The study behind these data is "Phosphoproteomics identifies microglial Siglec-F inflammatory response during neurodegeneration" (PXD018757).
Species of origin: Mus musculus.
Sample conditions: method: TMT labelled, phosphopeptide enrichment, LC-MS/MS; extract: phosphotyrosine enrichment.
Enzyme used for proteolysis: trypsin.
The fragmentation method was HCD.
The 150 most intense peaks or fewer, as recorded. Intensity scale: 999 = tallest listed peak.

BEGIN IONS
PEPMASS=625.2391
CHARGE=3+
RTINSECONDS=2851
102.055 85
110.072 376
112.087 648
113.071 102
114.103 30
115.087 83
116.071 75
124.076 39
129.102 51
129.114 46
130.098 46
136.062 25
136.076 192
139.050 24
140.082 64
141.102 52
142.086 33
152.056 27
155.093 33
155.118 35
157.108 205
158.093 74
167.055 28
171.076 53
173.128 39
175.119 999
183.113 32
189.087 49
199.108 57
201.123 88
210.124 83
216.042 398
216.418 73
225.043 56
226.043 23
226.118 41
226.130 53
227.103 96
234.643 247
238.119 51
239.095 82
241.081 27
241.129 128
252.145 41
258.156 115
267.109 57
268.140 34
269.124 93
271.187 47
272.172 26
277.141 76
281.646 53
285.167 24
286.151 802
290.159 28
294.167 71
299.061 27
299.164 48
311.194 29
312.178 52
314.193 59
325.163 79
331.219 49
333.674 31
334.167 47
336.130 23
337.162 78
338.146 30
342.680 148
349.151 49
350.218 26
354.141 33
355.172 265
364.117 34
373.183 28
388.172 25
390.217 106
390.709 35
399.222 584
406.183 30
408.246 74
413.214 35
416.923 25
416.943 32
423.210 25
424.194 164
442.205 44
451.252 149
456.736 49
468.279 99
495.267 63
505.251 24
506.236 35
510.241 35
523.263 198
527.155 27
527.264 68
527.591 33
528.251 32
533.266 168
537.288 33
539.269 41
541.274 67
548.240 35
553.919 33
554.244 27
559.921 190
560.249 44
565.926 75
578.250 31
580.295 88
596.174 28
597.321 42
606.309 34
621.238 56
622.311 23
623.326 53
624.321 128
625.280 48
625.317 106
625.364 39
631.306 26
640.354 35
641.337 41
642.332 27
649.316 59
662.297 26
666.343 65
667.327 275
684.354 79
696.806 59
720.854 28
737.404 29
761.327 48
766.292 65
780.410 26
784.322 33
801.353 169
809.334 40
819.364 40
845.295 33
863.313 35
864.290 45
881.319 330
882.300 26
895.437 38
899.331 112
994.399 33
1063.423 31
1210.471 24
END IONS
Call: RES(ph)S(ph)VY(ph)DISEHRR - 90%
Modifications: phosphorylation on S3, phosphorylation on S4 and phosphorylation on Y6
Molecular formula: C67H111N24O33P3
Calculated monoisotopic mass: 1872.6958 Da
Precursor error: -0.2 ppm
Bond coverage: 9 of 12
From protein: Glutamate receptor ionotropic, NMDA 2B (Grin2b, Q01097)
Residues: 927-939
Species: Mus musculus
Observed mass: 1872.695 Da
Stretches of unproven order: R1-E2, S3-V5
Assignments:
imm E: 102.055
imm H: 110.072
imm R-NH3: 112.087
a1: 129.114
imm Y: 136.076
y1-H2O: 157.108
y1-NH3: 158.093
internal IS-CO: 173.128
y1: 175.119
internal IS-H2O: 183.113
internal IS: 201.123
imm Y(ph): 216.042
y3-NH3^2+: 226.130
y3^2+: 234.643
a2: 258.156
internal EH: 267.109
b2-H2O: 268.140
b2-NH3: 269.124
b2: 286.151
y4-H2O^2+: 290.159
internal HR: 294.167
y4^2+: 299.164
y2-NH3: 314.193
y2: 331.219
y5-H2O^2+: 333.674
y5-NH3^2+: 334.167
internal SEH-H2O: 336.130
y5^2+: 342.680
internal SEH: 354.141
b3-H3PO4: 355.172
y6-H2O^2+: 390.217
y6-NH3^2+: 390.709
y6^2+: 399.222
internal EHR: 423.210
y3-NH3: 451.252
y7^2+: 456.736
y3: 468.279
internal SEHR: 510.241
y8^2+: 578.250
y4-NH3: 580.295
y4: 597.321
b5-H3PO4: 621.238
y10-H3PO4^2+: 662.297
y5-H2O: 666.343
y5-NH3: 667.327
y5: 684.354
y6-NH3: 780.410
y7-NH3: 895.437